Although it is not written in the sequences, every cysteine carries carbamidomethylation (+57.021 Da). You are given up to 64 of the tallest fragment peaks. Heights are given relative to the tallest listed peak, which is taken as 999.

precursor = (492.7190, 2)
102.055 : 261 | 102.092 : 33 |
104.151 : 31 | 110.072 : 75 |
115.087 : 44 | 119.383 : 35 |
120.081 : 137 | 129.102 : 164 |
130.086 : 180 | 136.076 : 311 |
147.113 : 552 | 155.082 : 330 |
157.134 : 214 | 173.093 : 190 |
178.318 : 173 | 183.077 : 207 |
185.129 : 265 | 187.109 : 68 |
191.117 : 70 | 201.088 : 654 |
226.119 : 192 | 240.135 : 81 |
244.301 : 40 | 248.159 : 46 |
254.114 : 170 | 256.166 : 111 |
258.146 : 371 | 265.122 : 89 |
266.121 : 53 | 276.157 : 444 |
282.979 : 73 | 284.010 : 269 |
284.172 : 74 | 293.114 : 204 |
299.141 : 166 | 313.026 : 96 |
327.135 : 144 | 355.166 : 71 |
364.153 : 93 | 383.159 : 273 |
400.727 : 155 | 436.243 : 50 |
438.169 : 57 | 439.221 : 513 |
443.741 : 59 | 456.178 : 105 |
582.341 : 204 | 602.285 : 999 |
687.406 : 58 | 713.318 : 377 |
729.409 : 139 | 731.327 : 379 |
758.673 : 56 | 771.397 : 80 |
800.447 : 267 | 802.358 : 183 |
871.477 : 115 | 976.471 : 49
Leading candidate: [Gln->pyro-Glu]-QAAEYYEK (firm, 99%)
Monoisotopic mass: 983.4236 Da; Intensity explained: 69%; Bonds covered: 6 of 7; Source protein: Interferon-induced protein with tetratricopeptide repeats 5 (IFIT5, Q13325); Location: 453-460; Taxon: Homo sapiens; Neutral mass: 983.423 Da; Stretches of unproven order: Q1-A2
Peak labels: {"102.055": "E immonium", "129.102": "y1-H2O", "130.086": "y1-NH3", "136.076": "Y immonium", "147.113": "y1", "155.082": "a2", "173.093": "int AE-CO", "183.077": "b2", "201.088": "int AE", "226.119": "a3", "254.114": "b3", "258.146": "y2-H2O", "276.157": "y2", "293.114": "int EY", "299.141": "int YY-CO", "327.135": "int YY", "364.153": "int AEY", "383.159": "b4", "438.169": "int EYY-H2O", "439.221": "y3", "456.178": "int EYY", "602.285": "y4", "713.318": "y5-H2O", "731.327": "y5", "802.358": "y6"}
Probably co-isolated: LAAFGQLHK (2+), giving b2 185.129, b3 256.166, y2 284.172, y5 582.341, y6 729.409, y7 800.447, y8 871.477

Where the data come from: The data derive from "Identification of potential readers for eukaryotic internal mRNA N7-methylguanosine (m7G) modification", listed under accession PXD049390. Taxonomy: Homo sapiens. Proteolysis: trypsin. Tandem mass spectra were obtained on Orbitrap Fusion Lumos.